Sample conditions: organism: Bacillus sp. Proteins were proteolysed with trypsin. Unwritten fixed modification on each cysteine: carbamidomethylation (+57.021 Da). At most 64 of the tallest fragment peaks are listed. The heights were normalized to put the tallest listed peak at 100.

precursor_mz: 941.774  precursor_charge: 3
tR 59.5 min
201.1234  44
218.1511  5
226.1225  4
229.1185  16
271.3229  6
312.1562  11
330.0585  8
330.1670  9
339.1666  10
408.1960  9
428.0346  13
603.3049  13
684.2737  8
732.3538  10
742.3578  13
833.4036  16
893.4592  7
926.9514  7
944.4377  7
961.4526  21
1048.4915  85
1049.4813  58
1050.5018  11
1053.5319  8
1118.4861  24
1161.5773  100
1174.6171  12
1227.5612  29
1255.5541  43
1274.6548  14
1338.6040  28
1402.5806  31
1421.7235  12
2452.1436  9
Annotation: 201.12: a2, 229.12: b2, 312.16: b3-H2O, 330.17: b3, 408.20: y7-H2O²⁺, 603.30: y5, 732.35: y6, 742.36: b6, 833.40: y7, 944.44: y8-NH3, 961.45: y8, 1048.49: y9, 1118.49: b10, 1161.58: y10, 1227.56: a11, 1255.55: b11, 1274.65: y11, 1402.58: b12, 1421.72: y12
Likeliest peptide: DITFHQFDGGHM(+15.99)FLLSQTEEVAER
P(correct): 99%
Alternative assignments: none found
Calculated monoisotopic mass: 2822.2970 Da
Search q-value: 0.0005
Order not fixed by the main ion series: D1-I2, F4-Q6, F7-G10, E20-R24